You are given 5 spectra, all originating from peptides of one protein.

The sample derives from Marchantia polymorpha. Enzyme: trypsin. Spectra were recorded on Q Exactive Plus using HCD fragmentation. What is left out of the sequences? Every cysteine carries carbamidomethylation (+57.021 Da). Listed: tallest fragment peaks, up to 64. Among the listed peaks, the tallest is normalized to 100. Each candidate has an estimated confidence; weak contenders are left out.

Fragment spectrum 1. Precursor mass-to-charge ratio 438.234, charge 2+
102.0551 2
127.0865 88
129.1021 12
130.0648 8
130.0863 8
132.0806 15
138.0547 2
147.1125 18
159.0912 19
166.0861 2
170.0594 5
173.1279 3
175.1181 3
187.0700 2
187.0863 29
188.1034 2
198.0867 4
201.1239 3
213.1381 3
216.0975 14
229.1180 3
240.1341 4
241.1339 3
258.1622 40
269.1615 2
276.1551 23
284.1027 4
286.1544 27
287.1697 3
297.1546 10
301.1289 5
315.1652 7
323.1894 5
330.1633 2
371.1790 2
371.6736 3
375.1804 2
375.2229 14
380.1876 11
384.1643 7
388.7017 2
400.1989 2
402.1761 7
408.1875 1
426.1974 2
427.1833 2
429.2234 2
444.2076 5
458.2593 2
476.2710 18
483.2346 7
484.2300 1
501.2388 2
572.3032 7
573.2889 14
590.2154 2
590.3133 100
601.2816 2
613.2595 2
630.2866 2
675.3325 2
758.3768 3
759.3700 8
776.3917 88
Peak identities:
- 590.3133: y5
- 776.3917: y6
- 258.1622: a2
- 286.1544: b2
- 276.1551: y2
- 159.0912: W immonium
- 476.2710: y4
- 147.1125: y1
- 573.2889: y5-17
- 375.2229: y3
- 216.0975: int. NT
- 129.1021: y1-18
- 380.1876: y6-17^2+
- 297.1546: int. NTV-18
- 130.0863: y1-17
- 759.3700: y6-17
- 572.3032: y5-18
- 402.1761: int. WNT
- 315.1652: int. NTV
- 483.2346: b4-18
- 384.1643: int. WNT-18
- 301.1289: int. WN
- 444.2076: int. NTVE
- 198.0867: int. NT-18
- 758.3768: y6-18
- 229.1180: int. VE
- 201.1239: int. TV
- 173.1279: int. TV-28
- 458.2593: y4-18
- 330.1633: int. TVE
- 400.1989: b3
- 102.0551: E immonium
- 388.7017: y6^2+
- 188.1034: int. NT-28
Assignment: VWNTVEK - firm, 99%

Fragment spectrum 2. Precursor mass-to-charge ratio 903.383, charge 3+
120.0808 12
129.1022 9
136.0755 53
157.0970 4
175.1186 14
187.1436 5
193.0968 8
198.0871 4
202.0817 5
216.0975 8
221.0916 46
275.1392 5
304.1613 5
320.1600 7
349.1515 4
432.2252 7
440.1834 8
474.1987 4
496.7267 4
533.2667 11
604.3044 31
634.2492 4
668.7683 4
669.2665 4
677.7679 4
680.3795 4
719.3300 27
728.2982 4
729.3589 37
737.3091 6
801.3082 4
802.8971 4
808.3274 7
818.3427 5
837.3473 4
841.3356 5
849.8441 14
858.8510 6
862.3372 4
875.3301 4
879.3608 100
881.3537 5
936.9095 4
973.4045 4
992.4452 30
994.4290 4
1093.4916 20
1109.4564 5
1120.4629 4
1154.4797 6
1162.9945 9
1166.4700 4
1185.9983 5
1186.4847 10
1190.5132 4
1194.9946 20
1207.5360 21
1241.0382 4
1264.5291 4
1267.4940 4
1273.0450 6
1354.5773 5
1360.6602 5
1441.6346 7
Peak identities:
- 879.3608: y7
- 136.0755: Y immonium
- 221.0916: b2
- 604.3044: y5
- 992.4452: y8
- 719.3300: y6
- 1207.5360: y10
- 1093.4916: y9
- 1194.9946: y20^2+
- 175.1186: y1
- 849.8441: b15-18^2+
- 120.0808: F immonium
- 533.2667: y4
- 1186.4847: y20-17^2+
- 1162.9945: y20-64^2+
- 129.1022: int. GV-28
- 216.0975: int. NT
- 193.0968: a2
- 440.1834: y7^2+
- 1441.6346: y12
- 320.1600: b3
- 808.3274: b14^2+
- 858.8510: b15^2+
- 1273.0450: y22^2+
- 1354.5773: precursor^2+
- 304.1613: y2
- 1185.9983: y20-18^2+
- 1109.4564: y18^2+
- 862.3372: y7-17
- 496.7267: y8^2+
- 936.9095: y15^2+
- 634.2492: b11^2+
- 157.0970: int. GV
- 669.2665: b12-18^2+ isotope
- 1267.4940: b11
- 1190.5132: y10-17
- 1120.4629: b10
- 677.7679: b12^2+
- 668.7683: b12-18^2+
- 349.1515: int. SFN
- 474.1987: b5-17
- 1264.5291: y22-17^2+
- 973.4045: b9
- 1241.0382: y22-64^2+
- 198.0871: int. NT-18
Assignment: YGVGNTEDHFM[Oxidation]SFNTICDATQER - firm, 99%

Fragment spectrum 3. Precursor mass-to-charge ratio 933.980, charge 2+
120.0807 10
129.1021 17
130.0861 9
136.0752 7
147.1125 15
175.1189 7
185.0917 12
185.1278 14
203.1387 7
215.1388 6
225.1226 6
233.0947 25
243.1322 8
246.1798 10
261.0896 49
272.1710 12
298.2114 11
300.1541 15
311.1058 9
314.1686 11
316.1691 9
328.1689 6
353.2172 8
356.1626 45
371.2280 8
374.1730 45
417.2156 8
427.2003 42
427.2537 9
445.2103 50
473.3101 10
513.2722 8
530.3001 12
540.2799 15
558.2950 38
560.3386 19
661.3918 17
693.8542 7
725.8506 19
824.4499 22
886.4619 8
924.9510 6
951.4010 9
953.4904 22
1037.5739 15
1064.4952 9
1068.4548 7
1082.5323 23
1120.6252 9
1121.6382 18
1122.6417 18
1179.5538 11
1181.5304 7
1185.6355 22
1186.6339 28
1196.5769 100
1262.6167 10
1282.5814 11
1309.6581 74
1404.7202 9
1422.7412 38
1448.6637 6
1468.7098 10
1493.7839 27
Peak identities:
- 1196.5769: y10
- 1309.6581: y11
- 445.2103: b4
- 261.0896: b2
- 374.1730: b3
- 356.1626: b3-18
- 427.2003: b4-18
- 1422.7412: y12
- 558.2950: b5
- 1493.7839: y13
- 233.0947: a2
- 1082.5323: y9
- 824.4499: y7
- 953.4904: y8
- 560.3386: y5
- 661.3918: y6
- 129.1021: y1-18
- 540.2799: b5-18
- 147.1125: y1
- 185.1278: int. LA
- 530.3001: a5
- 1179.5538: y10-17
- 298.2114: int. LAL
- 246.1798: y2
- 473.3101: y4
- 316.1691: int. MLA
- 1404.7202: y12-18
- 130.0861: y1-17
- 417.2156: a4
- 136.0752: Y immonium
Assignment: EMLALINEEYTSNIVK - firm, 99%

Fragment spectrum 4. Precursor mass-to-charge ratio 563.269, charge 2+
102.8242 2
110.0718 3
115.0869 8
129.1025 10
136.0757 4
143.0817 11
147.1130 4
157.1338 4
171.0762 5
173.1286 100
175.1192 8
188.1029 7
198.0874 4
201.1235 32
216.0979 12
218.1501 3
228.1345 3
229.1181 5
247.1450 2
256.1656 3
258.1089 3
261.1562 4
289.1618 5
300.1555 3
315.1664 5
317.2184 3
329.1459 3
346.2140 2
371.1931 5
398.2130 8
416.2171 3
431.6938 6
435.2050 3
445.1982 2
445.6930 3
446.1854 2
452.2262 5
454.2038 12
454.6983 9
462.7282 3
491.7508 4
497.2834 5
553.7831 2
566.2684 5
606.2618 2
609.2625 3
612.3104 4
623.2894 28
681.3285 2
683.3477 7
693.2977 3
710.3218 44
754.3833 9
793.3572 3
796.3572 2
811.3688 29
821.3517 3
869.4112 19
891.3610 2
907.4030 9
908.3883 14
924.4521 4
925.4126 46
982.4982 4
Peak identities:
- 173.1286: a2
- 925.4126: y8
- 710.3218: y6
- 201.1235: b2
- 811.3688: y7
- 623.2894: y5
- 908.3883: y8-17
- 454.2038: y8-18^2+
- 216.0979: int. NT
- 454.6983: y8-17^2+
- 907.4030: y8-18
- 175.1192: y1
- 188.1029: int. NT-28
- 452.2262: y3
- 289.1618: y2
- 315.1664: b3
- 566.2684: y4
- 136.0757: Y immonium
- 198.0874: int. NT-18
- 793.3572: y7-18
- 416.2171: b4
- 693.2977: y6-17
- 228.1345: int. LN
- 606.2618: y5-17
Assignment: SLNTSGNYNR - firm, 99%
Another precursor seems to contribute: AAIDAADVHNK, 2+, precursor 562.79. Ions: b2 143.0817, y1 147.1130, b3 256.1656, y2 261.1562, b4 371.1931, y3 398.2130, y4 497.2834, y5 612.3104, y6 683.3477, y7 754.3833, y8 869.4112, y9 982.4982

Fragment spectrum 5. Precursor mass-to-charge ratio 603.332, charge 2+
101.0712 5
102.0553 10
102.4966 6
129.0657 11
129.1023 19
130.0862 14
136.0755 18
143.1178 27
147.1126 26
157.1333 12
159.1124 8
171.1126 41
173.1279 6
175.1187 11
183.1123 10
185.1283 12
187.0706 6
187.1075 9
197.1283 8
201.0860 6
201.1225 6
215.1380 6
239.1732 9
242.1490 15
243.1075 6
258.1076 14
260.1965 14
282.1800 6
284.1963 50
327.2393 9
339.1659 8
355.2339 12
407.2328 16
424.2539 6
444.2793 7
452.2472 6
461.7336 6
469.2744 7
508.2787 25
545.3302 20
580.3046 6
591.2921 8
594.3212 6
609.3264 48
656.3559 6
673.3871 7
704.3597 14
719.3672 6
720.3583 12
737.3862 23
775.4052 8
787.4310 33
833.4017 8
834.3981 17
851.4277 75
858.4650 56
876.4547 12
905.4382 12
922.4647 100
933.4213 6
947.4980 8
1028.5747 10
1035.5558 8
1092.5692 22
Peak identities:
- 922.4647: y8
- 851.4277: y7
- 858.4650: y8-64
- 284.1963: b3
- 609.3264: y5
- 171.1126: b2
- 787.4310: y7-64
- 143.1178: a2
- 147.1126: y1
- 508.2787: y4
- 737.3862: y6
- 1092.5692: y10
- 545.3302: y5-64
- 129.1023: y1-18
- 834.3981: y7-17
- 407.2328: y3
- 242.1490: int. GIA
- 260.1965: y2
- 130.0862: y1-17
- 905.4382: y8-17
- 185.1283: int. IA
- 355.2339: b4
- 720.3583: y6-17
- 157.1333: int. IA-28
- 1028.5747: y10-64
- 327.2393: a4
- 1035.5558: y9
- 673.3871: y6-64
- 444.2793: y4-64
- 469.2744: b5
- 452.2472: b5-17
- 243.1075: int. NQ
- 580.3046: b6-17
- 719.3672: y6-18
- 461.7336: y8^2+
- 594.3212: precursor-18^2+
- 101.0712: Q immonium
Assignment: LGIANQTTM[Oxidation]LK - firm, 99%

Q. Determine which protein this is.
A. 4-hydroxy-3-methylbut-2-enyl diphosphate reductase (AXG93_4874s1370, A0A176WHG2).

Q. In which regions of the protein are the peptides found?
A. SLNTSGNYNR (80-89), EMLALINEEYTSNIVK (97-112), VWNTVEK (234-240), LGIANQTTMLK (321-331), YGVGNTEDHFMSFNTICDATQER (349-371).

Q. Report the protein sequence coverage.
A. Covered: 67 of 485 residues = 14%.